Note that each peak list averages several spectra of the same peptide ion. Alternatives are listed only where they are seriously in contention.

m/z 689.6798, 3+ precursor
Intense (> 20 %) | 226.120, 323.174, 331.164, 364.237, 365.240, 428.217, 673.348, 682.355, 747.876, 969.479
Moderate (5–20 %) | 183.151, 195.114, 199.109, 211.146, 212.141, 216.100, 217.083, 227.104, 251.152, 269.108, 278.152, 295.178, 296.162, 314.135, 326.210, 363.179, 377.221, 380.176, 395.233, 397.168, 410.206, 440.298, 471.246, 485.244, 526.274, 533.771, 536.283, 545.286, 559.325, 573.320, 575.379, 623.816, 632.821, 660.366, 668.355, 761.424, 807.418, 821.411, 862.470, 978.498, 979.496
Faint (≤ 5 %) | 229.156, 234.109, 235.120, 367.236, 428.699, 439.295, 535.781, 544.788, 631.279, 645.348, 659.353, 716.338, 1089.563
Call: MKIGVMFGN(+0.98)PETTTGGNALK (prob. 90%)
Modified residues: deamidation on N9
Share of listed intensity explained: 10%
Protein match: Protein RecA (recA, P0A7G6)
Taxon: Escherichia coli
Order taken from the database: M1-M6, G8-N9, P10-E11, G15-K20
Explained peaks: 535.781 is y11-H2O++; 536.283 is y11-NH3++; 544.788 is y11++; 545.286 is y11++ isotope; 559.325 is y6+; 660.366 is b6+; 761.424 is y8+; 807.418 is b7+; 862.470 is y9+; 979.496 is b9+

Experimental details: The biological source of the sample is Escherichia coli. Fragmentation technique: HCD.